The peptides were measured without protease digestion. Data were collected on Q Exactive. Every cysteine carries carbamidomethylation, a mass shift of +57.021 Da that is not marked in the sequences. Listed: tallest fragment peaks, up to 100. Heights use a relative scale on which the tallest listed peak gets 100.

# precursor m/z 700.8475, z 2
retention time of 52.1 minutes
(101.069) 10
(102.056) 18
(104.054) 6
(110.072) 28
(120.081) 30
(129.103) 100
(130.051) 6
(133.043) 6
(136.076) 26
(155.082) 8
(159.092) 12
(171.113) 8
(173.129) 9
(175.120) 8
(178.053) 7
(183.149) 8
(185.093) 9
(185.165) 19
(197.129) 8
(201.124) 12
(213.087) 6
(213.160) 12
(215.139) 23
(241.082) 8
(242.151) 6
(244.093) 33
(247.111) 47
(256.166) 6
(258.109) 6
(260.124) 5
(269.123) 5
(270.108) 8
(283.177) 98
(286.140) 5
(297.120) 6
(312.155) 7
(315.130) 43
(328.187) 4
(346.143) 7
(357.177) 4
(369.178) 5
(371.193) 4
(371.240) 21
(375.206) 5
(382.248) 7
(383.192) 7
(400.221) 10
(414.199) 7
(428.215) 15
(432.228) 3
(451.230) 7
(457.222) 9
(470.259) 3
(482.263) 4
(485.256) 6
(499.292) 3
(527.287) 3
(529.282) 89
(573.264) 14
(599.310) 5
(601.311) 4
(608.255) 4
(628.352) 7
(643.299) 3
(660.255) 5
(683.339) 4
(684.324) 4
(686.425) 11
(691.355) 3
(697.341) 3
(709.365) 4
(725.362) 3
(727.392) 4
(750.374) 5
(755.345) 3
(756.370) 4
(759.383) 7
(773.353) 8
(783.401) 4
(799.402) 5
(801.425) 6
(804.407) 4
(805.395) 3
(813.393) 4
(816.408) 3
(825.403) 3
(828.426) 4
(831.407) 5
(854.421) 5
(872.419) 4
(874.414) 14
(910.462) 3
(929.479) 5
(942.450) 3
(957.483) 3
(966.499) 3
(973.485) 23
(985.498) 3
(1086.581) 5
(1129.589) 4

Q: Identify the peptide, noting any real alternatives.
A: GDAAIVDMVPGKPM
ID confidence: 99%
Other contenders: none found

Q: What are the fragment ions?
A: 104.054 (imm(M)), 244.093 (b3), 247.111 (y2), 256.166 (int AAI), 258.109 (int DAA), 283.177 (int PGK), 297.120 (b4-H2O), 315.130 (b4), 328.187 (int IVD), 346.143 (int VDM), 371.193 (int DAAI), 375.206 (y3), 382.248 (int VPGK), 400.221 (a5), 428.215 (b5), 432.228 (y4), 499.292 (a6), 527.287 (b6), 529.282 (y5), 628.352 (y6), 755.345 (b8-H2O), 759.383 (y7), 773.353 (b8), 872.419 (b9), 874.414 (y8), 973.485 (y9)

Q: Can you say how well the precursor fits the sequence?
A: From the calculated m/z, 700.8493, an error of -2.5 ppm follows.

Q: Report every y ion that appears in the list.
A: y2, y3, y4, y5, y6, y7, y8 and y9.

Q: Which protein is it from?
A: Elongation factor 1-alpha 1 (Eef1a1, P10126), residues 397 to 410.

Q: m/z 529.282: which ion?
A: You are looking at y5 at m/z 529.282, which corresponds to the last 5 residues (PGKPM), charge 1+.